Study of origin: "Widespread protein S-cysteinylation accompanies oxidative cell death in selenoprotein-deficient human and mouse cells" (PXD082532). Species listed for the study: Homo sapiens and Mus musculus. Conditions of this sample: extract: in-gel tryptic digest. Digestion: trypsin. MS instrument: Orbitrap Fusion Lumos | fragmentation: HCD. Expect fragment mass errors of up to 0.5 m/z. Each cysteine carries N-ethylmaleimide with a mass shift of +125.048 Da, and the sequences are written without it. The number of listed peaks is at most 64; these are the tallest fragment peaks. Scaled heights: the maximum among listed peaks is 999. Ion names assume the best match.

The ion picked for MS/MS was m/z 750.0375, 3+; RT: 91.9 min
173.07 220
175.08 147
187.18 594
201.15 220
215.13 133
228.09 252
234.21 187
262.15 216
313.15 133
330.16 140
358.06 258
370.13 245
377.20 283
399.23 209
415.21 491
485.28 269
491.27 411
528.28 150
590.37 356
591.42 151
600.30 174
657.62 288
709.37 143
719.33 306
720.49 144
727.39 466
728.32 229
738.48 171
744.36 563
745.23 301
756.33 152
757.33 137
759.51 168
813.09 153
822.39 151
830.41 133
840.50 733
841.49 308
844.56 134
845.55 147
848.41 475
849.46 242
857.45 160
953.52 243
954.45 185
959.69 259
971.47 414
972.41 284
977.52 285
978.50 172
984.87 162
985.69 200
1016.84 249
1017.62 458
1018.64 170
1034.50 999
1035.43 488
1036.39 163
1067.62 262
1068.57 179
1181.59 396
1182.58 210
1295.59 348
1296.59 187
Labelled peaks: none made
Suggested sequence: unknown
Measured neutral mass: 2247.091 Da